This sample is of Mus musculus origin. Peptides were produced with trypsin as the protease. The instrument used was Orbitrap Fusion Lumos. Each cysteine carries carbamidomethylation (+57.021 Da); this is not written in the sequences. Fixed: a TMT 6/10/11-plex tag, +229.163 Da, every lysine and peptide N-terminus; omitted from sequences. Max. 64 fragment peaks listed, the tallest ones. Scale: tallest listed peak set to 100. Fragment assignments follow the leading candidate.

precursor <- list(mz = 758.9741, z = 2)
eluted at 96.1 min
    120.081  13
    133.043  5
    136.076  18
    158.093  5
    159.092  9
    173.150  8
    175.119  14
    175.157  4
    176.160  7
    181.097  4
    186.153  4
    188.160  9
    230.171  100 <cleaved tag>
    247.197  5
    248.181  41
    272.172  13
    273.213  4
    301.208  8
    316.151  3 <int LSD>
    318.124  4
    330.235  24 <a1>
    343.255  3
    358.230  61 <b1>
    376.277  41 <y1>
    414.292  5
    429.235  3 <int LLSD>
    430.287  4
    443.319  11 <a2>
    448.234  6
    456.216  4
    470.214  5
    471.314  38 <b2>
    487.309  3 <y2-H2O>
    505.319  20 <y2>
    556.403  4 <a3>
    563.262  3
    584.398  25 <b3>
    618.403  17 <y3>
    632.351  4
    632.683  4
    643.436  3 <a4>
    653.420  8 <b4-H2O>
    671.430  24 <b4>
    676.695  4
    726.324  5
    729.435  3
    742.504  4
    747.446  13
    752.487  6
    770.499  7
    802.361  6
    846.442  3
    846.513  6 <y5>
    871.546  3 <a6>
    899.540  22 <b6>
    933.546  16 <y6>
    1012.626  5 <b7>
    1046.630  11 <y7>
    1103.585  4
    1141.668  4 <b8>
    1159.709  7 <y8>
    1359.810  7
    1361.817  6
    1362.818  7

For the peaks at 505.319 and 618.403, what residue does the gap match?
The step is 113.084; leucine or isoleucine (L/I) has residue mass 113.084 and matches it.

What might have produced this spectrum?
QLLSDLIEK - 99%

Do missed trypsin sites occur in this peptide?
No site was missed.